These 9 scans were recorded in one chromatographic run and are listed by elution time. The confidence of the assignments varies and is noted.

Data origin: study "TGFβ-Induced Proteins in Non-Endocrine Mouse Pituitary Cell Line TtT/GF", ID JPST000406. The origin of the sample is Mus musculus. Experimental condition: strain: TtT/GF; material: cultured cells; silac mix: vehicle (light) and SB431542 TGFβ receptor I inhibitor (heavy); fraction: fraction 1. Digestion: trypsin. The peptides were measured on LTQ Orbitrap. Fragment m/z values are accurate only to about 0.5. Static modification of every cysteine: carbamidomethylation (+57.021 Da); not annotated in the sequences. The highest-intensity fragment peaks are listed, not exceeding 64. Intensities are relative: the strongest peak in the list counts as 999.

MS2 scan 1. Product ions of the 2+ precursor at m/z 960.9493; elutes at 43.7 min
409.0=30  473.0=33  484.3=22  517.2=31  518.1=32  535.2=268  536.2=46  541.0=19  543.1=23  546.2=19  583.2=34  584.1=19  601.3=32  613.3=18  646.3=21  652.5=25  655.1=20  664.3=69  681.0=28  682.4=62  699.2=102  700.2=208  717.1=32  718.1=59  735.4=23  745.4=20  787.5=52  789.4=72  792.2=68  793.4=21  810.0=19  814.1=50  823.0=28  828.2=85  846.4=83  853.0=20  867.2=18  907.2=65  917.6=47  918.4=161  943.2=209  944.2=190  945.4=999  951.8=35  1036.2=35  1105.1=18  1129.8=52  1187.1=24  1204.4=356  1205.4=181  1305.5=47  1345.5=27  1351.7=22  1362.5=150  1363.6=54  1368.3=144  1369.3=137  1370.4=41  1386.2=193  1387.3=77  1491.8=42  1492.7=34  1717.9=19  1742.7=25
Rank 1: SENVEGTPAEDGAEPGSLR(+6.02) 99%
Mods: a heavy SILAC label on R19
Precursor mass error: +1.9 ppm
Bonds covered: 11 of 18
Taxon: Mus musculus
Identified fragments: 535.2 [y5+], 664.3 [y6+], 735.4 [y7+], 792.2 [y8+], 907.2 [y9+], 1036.2 [y10+], 1204.4 [y12+], 1305.5 [y13+], 1362.5 [y14+], 853.0 [y17++], 814.1 [b8+], 1386.2 [b14+], 517.2 [y5-H2O+], 518.1 [y5-NH3+], 646.3 [y6-H2O+], 718.1 [y7-NH3+], 1345.5 [y14-NH3+], 541.0 [b5-H2O+], 699.2 [b7-H2O+], 700.2 [b7-NH3+], 867.2 [b9-H2O+], 1368.3 [b14-H2O+], 951.8 [p-H2O++], 536.2 [y5+ M+1], 793.4 [y8+ M+1], 1205.4 [y12+ M+1], 1363.6 [y14+ M+1], 1369.3 [b14-H2O+ M+1], 1387.3 [b14+ M+1]

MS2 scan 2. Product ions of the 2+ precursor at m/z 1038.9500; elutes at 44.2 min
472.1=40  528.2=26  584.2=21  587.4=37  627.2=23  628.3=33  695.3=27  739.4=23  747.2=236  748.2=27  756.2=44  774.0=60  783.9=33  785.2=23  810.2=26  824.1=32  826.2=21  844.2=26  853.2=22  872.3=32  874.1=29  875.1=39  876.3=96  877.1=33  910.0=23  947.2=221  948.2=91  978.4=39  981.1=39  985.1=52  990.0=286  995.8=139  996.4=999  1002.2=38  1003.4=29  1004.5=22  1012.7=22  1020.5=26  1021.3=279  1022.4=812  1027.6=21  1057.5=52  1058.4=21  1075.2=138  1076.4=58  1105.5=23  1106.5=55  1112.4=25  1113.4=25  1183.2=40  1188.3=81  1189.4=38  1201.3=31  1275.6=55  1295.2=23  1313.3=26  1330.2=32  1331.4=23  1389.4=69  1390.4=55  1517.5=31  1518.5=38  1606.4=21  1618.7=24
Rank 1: EAEETQNSLQAECDQYR(+6.02) 99%
Mods: a heavy SILAC label on R17
Precursor mass error: +2.7 ppm
Bonds covered: 10 of 16
Taxon: Mus musculus
Identified fragments: 472.1 [y3+], 747.2 [y5+], 876.3 [y6+], 947.2 [y7+], 1075.2 [y8+], 1188.3 [y9+], 1275.6 [y10+], 1389.4 [y11+], 695.3 [y11++], 1517.5 [y12+], 1618.7 [y13+], 1002.2 [b9+], 1201.3 [b11+], 872.3 [b8-NH3+], 1112.4 [b10-H2O+], 1183.2 [b11-H2O+], 1313.3 [b12-NH3+], 748.2 [y5+ M+1], 877.1 [y6+ M+1], 948.2 [y7+ M+1], 1076.4 [y8+ M+1], 1189.4 [y9+ M+1], 1390.4 [y11+ M+1]

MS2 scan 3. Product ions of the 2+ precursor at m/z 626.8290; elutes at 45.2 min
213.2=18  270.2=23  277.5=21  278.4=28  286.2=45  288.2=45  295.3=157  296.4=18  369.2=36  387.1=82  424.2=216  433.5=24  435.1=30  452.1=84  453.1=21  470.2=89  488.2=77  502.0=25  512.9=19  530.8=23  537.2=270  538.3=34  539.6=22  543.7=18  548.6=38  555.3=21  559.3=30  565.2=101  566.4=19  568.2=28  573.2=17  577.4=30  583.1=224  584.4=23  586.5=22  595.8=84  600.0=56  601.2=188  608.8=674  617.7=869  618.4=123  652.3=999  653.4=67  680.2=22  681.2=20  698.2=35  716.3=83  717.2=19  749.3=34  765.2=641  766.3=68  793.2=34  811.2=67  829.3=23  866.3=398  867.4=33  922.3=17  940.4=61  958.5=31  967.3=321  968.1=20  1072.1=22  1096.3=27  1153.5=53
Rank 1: VGETTIDLENR(+6.02) 99%
Mods: a heavy SILAC label on R11
Precursor mass error: +2.6 ppm
Bonds covered: 8 of 10
Taxon: Mus musculus
Identified fragments: 295.3 [y2+], 424.2 [y3+], 537.2 [y4+], 652.3 [y5+], 765.2 [y6+], 866.3 [y7+], 967.3 [y8+], 1153.5 [y10+], 577.4 [y10++], 286.2 [b3+], 387.1 [b4+], 488.2 [b5+], 601.2 [b6+], 716.3 [b7+], 829.3 [b8+], 958.5 [b9+], 369.2 [b4-H2O+], 470.2 [b5-H2O+], 583.1 [b6-H2O+], 698.2 [b7-H2O+], 811.2 [b8-H2O+], 940.4 [b9-H2O+], 617.7 [p-H2O++], 538.3 [y4+ M+1], 653.4 [y5+ M+1], 717.2 [b7+ M+1], 766.3 [y6+ M+1], 867.4 [y7+ M+1], 968.1 [y8+ M+1]

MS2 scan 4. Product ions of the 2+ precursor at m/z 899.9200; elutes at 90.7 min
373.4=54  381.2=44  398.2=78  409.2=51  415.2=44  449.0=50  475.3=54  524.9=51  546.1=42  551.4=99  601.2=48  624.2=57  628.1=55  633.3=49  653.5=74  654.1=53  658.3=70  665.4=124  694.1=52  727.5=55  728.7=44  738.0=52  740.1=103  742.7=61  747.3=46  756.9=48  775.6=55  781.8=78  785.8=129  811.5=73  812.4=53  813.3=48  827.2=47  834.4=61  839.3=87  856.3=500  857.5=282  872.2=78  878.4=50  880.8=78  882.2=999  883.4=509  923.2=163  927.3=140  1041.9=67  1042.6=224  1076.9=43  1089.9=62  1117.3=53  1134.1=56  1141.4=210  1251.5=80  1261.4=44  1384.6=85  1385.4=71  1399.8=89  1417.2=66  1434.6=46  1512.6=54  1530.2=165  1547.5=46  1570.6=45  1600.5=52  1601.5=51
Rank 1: NNWDQVDDFNWLAR(+6.02) 99%
Mods: a heavy SILAC label on R14
Precursor mass error: +4.9 ppm
Bonds covered: 9 of 13
Taxon: Mus musculus
Identified fragments: 551.4 [y4+], 665.4 [y5+], 927.3 [y7+], 1042.6 [y8+], 1141.4 [y9+], 1384.6 [y11+], 1570.6 [y12+], 785.8 [y12++], 415.2 [b3+], 658.3 [b5+], 872.2 [b7+], 1434.6 [b11+], 1547.5 [b12+], 1251.5 [y10-H2O+], 398.2 [b3-NH3+], 740.1 [b6-NH3+], 1117.3 [b9-NH3+], 1600.5 [b13-H2O+], 1385.4 [y11+ M+1]

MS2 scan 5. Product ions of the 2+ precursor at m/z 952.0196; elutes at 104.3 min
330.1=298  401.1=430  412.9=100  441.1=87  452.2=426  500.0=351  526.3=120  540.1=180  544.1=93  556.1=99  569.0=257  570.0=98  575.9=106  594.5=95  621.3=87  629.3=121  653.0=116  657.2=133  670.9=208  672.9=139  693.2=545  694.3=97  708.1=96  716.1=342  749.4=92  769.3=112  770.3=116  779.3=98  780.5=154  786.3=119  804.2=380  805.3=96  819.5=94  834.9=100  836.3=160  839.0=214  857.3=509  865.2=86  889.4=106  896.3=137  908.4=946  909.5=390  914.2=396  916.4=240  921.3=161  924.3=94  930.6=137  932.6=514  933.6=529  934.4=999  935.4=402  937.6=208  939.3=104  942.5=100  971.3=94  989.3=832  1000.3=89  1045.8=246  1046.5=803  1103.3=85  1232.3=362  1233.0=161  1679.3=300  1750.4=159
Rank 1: DVLETLWGGPANLEAIAK(+6.02) 80%
Identified fragments: 932.6 [y9+], 989.3 [y10+], 1046.5 [y11+], 1232.3 [y12+], 857.3 [b7+], 914.2 [b8+], 971.3 [b9+], 779.3 [y15-H2O++], 540.1 [b5-H2O+], 653.0 [b6-H2O+], 896.3 [b8-H2O+]

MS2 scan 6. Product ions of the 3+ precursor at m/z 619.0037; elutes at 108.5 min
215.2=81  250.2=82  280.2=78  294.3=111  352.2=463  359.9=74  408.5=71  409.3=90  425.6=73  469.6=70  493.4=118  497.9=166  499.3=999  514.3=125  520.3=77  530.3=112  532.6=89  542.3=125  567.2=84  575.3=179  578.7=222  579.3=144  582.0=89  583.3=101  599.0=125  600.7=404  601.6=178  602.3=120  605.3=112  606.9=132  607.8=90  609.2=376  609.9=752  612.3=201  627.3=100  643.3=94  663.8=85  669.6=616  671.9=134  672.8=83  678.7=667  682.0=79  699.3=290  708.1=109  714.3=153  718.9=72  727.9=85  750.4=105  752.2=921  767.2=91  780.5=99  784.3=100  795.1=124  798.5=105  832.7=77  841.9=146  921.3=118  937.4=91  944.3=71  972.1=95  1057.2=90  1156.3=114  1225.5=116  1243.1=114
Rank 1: ATDLLLDDSLVSLFGNR(+6.02) 99%
Mods: a heavy SILAC label on R17
Precursor mass error: +3.4 ppm
Bonds covered: 11 of 16
Taxon: Mus musculus
Identified fragments: 352.2 [y3+], 499.3 [y4+], 250.2 [y4++], 612.3 [y5+], 699.3 [y6+], 798.5 [y7+], 727.9 [y13++], 784.3 [y14++], 841.9 [y15++], 514.3 [b5+], 627.3 [b6+], 944.3 [b9+], 578.7 [b11++], 678.7 [b13++], 752.2 [b14++], 718.9 [y13-H2O++], 520.3 [b10-H2O++]

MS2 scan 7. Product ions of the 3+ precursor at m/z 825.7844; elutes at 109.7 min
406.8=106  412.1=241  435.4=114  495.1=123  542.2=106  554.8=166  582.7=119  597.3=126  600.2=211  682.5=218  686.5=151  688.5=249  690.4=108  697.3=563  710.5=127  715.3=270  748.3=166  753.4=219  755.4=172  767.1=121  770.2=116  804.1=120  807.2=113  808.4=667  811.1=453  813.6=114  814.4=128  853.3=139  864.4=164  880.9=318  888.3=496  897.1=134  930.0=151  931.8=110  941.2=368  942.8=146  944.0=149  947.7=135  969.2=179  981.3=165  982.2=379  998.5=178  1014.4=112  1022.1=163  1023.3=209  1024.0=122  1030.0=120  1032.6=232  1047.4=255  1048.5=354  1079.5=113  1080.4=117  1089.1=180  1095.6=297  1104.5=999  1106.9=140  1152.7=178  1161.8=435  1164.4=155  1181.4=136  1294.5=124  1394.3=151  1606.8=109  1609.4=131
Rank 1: GVAALTSDPAVQAIVLDTASDVLDK(+6.02) 90%
Mods: a heavy SILAC label on K25
Precursor mass error: +4.1 ppm
Bonds covered: 14 of 24
Taxon: Mus musculus
Identified fragments: 753.4 [y7+], 969.2 [y9+], 880.9 [y17++], 982.2 [y19++], 1032.6 [y20++], 1089.1 [y21++], 412.1 [b5+], 600.2 [b7+], 715.3 [b8+], 697.3 [b15++], 811.1 [b17++], 941.2 [b20++], 998.5 [b21++], 1048.5 [b22++], 1104.5 [b23++], 1161.8 [b24++], 495.1 [b6-H2O+], 688.5 [b15-H2O++], 888.3 [b19-H2O++], 1095.6 [b23-H2O++], 1181.4 [y11+ or b13+], 1294.5 [y12+ or b14+]

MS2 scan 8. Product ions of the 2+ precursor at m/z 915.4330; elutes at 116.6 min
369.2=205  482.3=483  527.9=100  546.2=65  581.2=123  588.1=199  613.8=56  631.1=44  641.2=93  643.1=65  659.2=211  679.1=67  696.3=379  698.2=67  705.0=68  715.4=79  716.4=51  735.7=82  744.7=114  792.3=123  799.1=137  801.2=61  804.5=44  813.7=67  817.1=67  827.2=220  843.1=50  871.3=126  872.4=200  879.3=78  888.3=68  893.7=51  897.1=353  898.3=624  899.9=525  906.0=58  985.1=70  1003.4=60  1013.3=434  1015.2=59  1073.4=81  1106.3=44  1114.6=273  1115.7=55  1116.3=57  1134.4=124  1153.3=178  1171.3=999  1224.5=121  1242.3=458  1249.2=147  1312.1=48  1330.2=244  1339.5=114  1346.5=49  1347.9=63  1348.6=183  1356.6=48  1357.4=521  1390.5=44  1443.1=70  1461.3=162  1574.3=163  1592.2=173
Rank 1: LDLMDAGTDAMDVLMGR(+6.02) 99%
Mods: a heavy SILAC label on R17
Precursor mass error: +2.7 ppm
Bonds covered: 13 of 16
Taxon: Mus musculus
Identified fragments: 369.2 [y3+], 482.3 [y4+], 581.2 [y5+], 696.3 [y6+], 827.2 [y7+], 898.3 [y8+], 1013.3 [y9+], 1114.6 [y10+], 1171.3 [y11+], 1242.3 [y12+], 1357.4 [y13+], 744.7 [y14++], 801.2 [y15++], 588.1 [b5+], 659.2 [b6+], 817.1 [b8+], 1003.4 [b10+], 1134.4 [b11+], 1249.2 [b12+], 1348.6 [b13+], 1461.3 [b14+], 1153.3 [y11-H2O+], 1224.5 [y12-H2O+], 1339.5 [y13-H2O+], 735.7 [y14-H2O++], 792.3 [y15-H2O++], 641.2 [b6-H2O+], 698.2 [b7-H2O+], 799.1 [b8-H2O+], 1116.3 [b11-H2O+], 631.1 [a6+], 1106.3 [a11+], 1115.7 [y10+ M+1]

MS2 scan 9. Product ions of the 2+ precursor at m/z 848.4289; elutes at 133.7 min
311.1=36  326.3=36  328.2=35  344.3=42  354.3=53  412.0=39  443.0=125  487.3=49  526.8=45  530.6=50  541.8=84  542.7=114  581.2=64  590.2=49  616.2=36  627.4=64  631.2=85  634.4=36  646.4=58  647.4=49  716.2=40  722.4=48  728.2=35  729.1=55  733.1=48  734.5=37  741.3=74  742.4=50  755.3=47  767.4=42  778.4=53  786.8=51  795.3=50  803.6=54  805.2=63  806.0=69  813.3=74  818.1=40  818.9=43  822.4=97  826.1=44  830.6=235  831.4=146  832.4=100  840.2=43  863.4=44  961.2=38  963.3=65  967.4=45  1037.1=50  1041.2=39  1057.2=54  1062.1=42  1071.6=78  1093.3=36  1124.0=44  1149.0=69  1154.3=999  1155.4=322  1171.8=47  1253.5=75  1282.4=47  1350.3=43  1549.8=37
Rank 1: no confident match